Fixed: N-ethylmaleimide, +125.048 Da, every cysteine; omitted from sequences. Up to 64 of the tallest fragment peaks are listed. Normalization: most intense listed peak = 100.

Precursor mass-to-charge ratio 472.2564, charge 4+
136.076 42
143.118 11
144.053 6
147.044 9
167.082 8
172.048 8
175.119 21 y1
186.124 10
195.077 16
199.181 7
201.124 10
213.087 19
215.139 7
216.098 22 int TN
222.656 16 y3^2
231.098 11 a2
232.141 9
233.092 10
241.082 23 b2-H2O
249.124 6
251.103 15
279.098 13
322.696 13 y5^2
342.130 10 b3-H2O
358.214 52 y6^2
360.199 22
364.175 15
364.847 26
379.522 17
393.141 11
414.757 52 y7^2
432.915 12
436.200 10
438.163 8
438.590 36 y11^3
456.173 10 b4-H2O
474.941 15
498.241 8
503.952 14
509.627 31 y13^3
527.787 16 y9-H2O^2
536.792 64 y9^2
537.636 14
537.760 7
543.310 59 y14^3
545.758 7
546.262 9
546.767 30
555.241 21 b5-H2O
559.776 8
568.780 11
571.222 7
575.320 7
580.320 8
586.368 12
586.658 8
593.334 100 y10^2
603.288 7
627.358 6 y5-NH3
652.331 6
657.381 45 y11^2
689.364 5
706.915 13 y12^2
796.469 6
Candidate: EETNVKLEDLAAEIRR
Confidence in the match: very high
Other contenders: nothing close
Mods: none
Molecular formula: C79H136N24O29
Matched intensity: 55%
Bonds covered: 11 of 15
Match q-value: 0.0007
Protein: histidine--tRNA ligase (HisRS, Q8IQX8)
Taxon: Drosophila melanogaster
Precursor neutral mass: 1884.996 Da

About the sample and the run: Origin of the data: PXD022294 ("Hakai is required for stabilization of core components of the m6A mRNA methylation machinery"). This sample is of Drosophila melanogaster origin. The proteins had been digested by trypsin. Precursors were fragmented using HCD; instrument: Q Exactive Plus.